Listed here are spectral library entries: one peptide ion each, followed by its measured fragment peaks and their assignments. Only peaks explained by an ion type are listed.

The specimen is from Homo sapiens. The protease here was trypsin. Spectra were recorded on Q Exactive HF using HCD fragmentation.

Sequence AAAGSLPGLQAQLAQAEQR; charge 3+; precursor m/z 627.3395
143.082   20.9 <b2>
155.081   17.7 <int(PG)>
172.108   4.9 <int(QA-CO)>
175.119   11.8 <y1>
198.087   5.7 <int(AGS-H2O)>
200.103   16.2 <int(QA)>
214.118   5.9 <b3>
216.098   5.2 <int(AGS)>
242.149   4.9 <int(LQ)>
268.166   13.5 <int(LPG)>
271.140   5.4 <b4>
286.151   6.7 <y2-NH3>
299.172   5.4 <int(GLQ)>
303.178   25.4 <y2>
313.187   5.6 <int(LQA)>
328.162   4.8 <int(QAQ)>
340.162   10.5 <b5-H2O>
358.172   6.7 <b5>
396.224   33.0 <int(PGLQ)>
408.224   7.5 <y7 2+>
432.220   12.9 <y3>
443.263   5.6 <a6>
453.245   17.1 <b6-H2O>
467.262   13.7 <int(PGLQA)>
471.255   8.4 <b6>
503.257   34.6 <y4>
595.320   24.9 <int(PGLQAQ)>
613.302   9.3 <y5-H2O>
614.290   13.5 <y5-NH3>
625.329   8.5 <b8>
631.316   49.4 <y5>
696.866   7.5 <y13-NH3 2+>
702.352   100.0 <y6>
705.377   19.6 <y13 2+>
720.409   5.4 <b9-H2O>
815.436   57.0 <y7>
926.469   10.7 <y8-NH3>
943.494   33.2 <y8>
1014.532   40.3 <y9>
1142.589   12.9 <y10>
1312.704   6.9 <y12>
1409.745   5.8 <y13>
1410.747   6.3 <y13 13C>
Confidence: very high

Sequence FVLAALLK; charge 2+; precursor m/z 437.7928
72.082   26.7 <Imm-V>
86.097   34.6 <Imm-L/I>
120.081   100.0 <Imm-F>
129.102   2.4 <y1-H2O>
130.087   2.2 <y1-NH3>
147.113   4.2 <y1>
157.134   2.1 <int(LA-CO)>
185.129   8.3 <int(LA)>
219.149   52.7 <a2>
247.144   11.2 <b2>
256.165   30.2 <int(LAA)>
260.196   9.4 <y2>
355.233   2.6 <int(VLAA)>
369.249   10.8 <int(LAAL)>
444.320   2.9 <y4>
515.357   6.9 <y5>
628.442   14.5 <y6>
Confidence: very high

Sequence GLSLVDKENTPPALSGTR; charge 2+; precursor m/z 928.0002
143.118   5.4 <a2>
171.113   8.9 <b2>
173.128   5.5 <int(LS-CO)>
175.119   11.7 <y1>
201.123   7.5 <int(LS)>
240.134   16.2 <b3-H2O>
244.129   5.3 <int(DK)>
258.145   26.7 <b3>
333.188   4.2 <y3>
343.233   7.2 <a4>
353.218   22.7 <b4-H2O>
371.228   13.4 <b4>
415.220   3.6 <int(SLVD)>
420.220   11.3 <y4>
442.302   5.9 <a5>
452.287   4.5 <b5-H2O>
470.298   7.7 <b5>
533.304   5.5 <y5>
585.322   4.3 <b6>
627.329   4.2 <y12-NH3 2+>
635.841   9.5 <y12 2+>
684.363   4.8 <y7-NH3>
693.354   5.4 <y13 2+>
701.395   13.8 <y7>
742.889   4.0 <y14 2+>
780.437   3.4 <y8-H2O>
781.420   11.1 <y8-NH3>
798.446   100.0 <y8>
824.450   6.4 <b8-H2O>
834.441   3.3 <y16-NH3 2+>
842.462   12.9 <b8>
842.944   3.7 <y16 2+>
899.494   22.8 <y9>
918.994   9.3 <p-H2O 2+>
919.492   20.7 <p-NH3 2+>
956.504   6.6 <b9>
996.519   6.5 <y10-NH3>
1013.537   42.4 <y10>
1039.538   4.5 <b10-H2O>
1057.549   8.4 <b10>
1124.576   5.8 <y11-H2O>
1142.579   46.7 <y11>
1270.675   21.3 <y12>
1385.703   36.5 <y13>
1484.771   13.9 <y14>
Confidence: very high

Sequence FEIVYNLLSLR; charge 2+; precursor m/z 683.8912
102.055   4.3 <Imm-E>
120.081   63.5 <Imm-F>
136.076   12.0 <Imm-Y>
158.092   6.0 <y1-NH3>
173.128   15.2 <int(LS-CO)>
175.119   19.4 <y1>
185.165   14.4 <int(IV-CO)>
201.123   9.3 <int(LS)>
213.160   5.3 <int(IV)>
249.123   56.8 <a2>
277.118   100.0 <b2>
375.234   10.6 <y3>
390.203   17.7 <b3>
488.319   12.5 <y4>
601.402   9.4 <y5>
715.447   22.9 <y6>
878.509   73.2 <y7>
977.577   51.1 <y8>
1090.659   31.8 <y9>
Confidence: very high